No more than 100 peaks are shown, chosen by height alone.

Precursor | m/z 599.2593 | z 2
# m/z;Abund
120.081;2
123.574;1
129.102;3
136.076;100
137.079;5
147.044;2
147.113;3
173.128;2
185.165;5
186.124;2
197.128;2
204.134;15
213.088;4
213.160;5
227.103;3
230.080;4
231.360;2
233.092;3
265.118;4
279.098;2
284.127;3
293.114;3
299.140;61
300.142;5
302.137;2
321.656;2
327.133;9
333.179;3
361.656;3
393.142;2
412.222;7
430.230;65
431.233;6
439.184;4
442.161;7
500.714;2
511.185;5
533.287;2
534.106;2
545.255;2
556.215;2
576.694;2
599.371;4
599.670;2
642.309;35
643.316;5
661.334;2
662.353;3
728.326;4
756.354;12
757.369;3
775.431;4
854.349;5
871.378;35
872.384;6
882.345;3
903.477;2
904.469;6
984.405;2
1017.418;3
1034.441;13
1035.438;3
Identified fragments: 147.113 [y1], 204.134 [y2], 333.179 [y3], 430.230 [y4], 545.255 [y5], 642.309 [y6], 321.656 [y6^2], 756.354 [y7], 871.378 [y8], 1034.441 [y9], 327.133 [b2], 442.161 [b3], 129.102 [y1-H2O], 186.124 [y2-H2O], 412.222 [y4-H2O], 854.349 [y8-NH3], 1017.418 [y9-NH3], 299.140 [a2], 213.088 [PD internal], 227.103 [PE internal], 279.098 [YD internal], 393.142 [YDN internal], 439.184 [PDPE internal], 136.076 [Y immonium], 137.079 [Y immonium M+1], 300.142 [a2 M+1], 431.233 [y4 M+1], 643.316 [y6 M+1], 872.384 [y8 M+1], 1035.438 [y9 M+1]
Ranked matches:
  YYDNPDPEGK (prob. 99%)
Theoretical neutral mass: 1196.4986 Da; Error: +4.6 ppm; Intensity explained: 82%; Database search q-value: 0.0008; Residues whose order the peaks leave open: none

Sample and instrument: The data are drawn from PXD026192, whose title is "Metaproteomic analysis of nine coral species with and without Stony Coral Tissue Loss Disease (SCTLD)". Digestion of the proteins employed trypsin. Tandem mass spectra were obtained on Orbitrap Fusion Lumos.